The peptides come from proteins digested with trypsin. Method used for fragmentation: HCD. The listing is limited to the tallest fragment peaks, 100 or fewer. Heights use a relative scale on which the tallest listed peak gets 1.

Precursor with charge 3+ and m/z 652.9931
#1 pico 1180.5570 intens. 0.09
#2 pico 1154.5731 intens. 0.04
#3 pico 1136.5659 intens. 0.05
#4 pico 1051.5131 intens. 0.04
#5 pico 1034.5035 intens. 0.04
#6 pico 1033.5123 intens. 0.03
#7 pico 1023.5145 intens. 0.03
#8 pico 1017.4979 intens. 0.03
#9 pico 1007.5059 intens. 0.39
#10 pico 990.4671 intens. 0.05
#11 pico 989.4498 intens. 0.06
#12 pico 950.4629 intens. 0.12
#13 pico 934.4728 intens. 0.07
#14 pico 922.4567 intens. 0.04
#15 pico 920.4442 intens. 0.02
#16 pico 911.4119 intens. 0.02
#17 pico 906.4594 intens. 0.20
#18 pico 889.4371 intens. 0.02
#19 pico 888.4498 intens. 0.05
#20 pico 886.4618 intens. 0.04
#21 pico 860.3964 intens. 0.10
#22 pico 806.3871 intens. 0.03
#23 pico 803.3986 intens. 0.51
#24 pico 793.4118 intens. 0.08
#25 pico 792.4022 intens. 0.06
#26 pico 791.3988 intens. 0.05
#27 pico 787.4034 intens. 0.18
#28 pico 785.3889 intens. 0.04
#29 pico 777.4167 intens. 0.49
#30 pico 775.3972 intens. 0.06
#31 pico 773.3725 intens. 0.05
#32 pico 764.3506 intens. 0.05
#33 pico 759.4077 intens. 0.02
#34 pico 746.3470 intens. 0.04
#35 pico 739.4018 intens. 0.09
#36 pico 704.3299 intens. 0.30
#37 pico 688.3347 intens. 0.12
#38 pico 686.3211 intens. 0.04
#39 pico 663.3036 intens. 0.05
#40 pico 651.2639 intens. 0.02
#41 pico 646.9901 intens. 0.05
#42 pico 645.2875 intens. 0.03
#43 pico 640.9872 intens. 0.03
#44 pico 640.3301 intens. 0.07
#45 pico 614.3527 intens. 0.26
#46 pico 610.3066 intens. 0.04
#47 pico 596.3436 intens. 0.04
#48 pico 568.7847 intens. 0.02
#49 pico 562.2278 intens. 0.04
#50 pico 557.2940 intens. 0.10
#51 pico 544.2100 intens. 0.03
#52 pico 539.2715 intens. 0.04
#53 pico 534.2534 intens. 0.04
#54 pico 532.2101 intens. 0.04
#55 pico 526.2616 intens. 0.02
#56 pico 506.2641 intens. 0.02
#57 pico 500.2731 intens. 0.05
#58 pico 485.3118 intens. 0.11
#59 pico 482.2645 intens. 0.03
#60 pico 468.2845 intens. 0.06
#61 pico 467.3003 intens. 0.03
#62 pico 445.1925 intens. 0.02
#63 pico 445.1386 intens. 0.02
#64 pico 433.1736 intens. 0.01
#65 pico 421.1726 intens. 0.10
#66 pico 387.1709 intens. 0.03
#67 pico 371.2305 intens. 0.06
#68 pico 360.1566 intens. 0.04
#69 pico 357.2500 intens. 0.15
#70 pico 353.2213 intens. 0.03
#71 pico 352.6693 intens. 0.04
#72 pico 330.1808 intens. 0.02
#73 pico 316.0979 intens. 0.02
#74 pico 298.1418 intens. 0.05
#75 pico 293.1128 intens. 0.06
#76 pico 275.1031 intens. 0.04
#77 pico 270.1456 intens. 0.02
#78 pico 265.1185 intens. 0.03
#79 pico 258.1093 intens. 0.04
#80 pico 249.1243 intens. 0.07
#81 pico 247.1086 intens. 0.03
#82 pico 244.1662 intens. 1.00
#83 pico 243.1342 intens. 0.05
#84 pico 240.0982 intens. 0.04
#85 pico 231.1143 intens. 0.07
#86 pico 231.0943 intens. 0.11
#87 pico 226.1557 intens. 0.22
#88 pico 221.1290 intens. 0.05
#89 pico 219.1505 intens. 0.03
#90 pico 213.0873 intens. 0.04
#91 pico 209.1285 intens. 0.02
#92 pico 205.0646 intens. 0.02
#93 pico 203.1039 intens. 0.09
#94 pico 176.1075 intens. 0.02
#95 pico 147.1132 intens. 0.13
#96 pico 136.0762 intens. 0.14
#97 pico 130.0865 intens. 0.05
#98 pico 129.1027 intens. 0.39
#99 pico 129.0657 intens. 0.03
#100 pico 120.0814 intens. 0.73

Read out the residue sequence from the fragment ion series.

At charge 3+, a precursor m/z of 652.9931 gives a neutral mass of 1955.957 Da.

y series, read from the C-terminus, beginning at water plus a proton (19.018):
y1 147.1132: +128.0954 = K
y2 244.1662: +97.0530 = P
y3 357.2500: +113.0838 = L/I
y4 485.3118: +128.0618 = Q
y5 614.3527: +129.0409 = E
y6 777.4167: +163.0640 = Y
y7 906.4594: +129.0427 = E
y8 1007.5059: +101.0465 = T
y9 1154.5731: +147.0672 = F
From the last y ion to the intact peptide (MH+): 802.39 = a gap that this step does not resolve

b ladder from the N-terminus, baseline proton = 1.007:
b? 371.2305: +370.2232 = a gap that this step does not resolve
b? 500.2731: +129.0426 = E
b? 557.2940: +57.0209 = G
b? 704.3299: +147.0359 = M(+15.99)
b? 803.3986: +99.0687 = V
b? 950.4629: +147.0643 = F
b? 1051.5131: +101.0502 = T
b? 1180.5570: +129.0439 = E

Reading, N- to C-terminus: [370.2232]EGM[Oxidation]VFTEYEQLPK (unresolved stretches are given as masses). Leu and Ile weigh the same, so both are written L.

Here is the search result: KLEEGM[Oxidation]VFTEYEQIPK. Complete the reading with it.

KLE weighs 370.222, for the gap of 370.2232.
Whole peptide: calculated 1955.955 Da, measured 1955.957.

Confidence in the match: 0.99
Fragment ions: 147.11 -> y1, 244.17 -> y2, 357.25 -> y3, 485.31 -> y4, 614.35 -> y5, 777.42 -> y6, 906.46 -> y7, 1007.51 -> y8, 1154.57 -> y9, 371.23 -> b3, 500.27 -> b4, 557.29 -> b5, 704.33 -> b6, 352.67 -> b6^2, 803.40 -> b7, 950.46 -> b8, 1051.51 -> b9, 526.26 -> b9^2, 1180.56 -> b10, 129.10 -> y1-H2O, 130.09 -> y1-NH3, 226.16 -> y2-H2O, 467.30 -> y4-H2O, 468.28 -> y4-NH3, 596.34 -> y5-H2O, 759.41 -> y6-H2O, 888.45 -> y7-H2O, 889.44 -> y7-NH3, 1136.57 -> y9-H2O, 568.78 -> y9-H2O^2, 353.22 -> b3-H2O, 482.26 -> b4-H2O, 270.15 -> b5-H2O^2, 640.33 -> b6-CH4SO, 686.32 -> b6-H2O, 739.40 -> b7-CH4SO, 785.39 -> b7-H2O, 1033.51 -> b9-H2O, 663.30 -> b11-H2O^2, 1023.51 -> a9, 646.99 -> parent-H2O^3, 205.06 -> GM[Oxidation] internal, 221.13 -> FT-CO internal, 231.11 -> FT-H2O internal, 240.10 -> EQ-H2O internal, 243.13 -> LE internal, 249.12 -> FT internal, 258.11 -> EQ internal, 265.12 -> EY-CO internal, 275.10 -> EY-H2O internal, 293.11 -> EY internal, 421.17 -> YEQ internal, 433.17 -> EGM[Oxidation]V internal, 534.25 -> YEQI internal, 120.08 -> imm. F, 136.08 -> imm. Y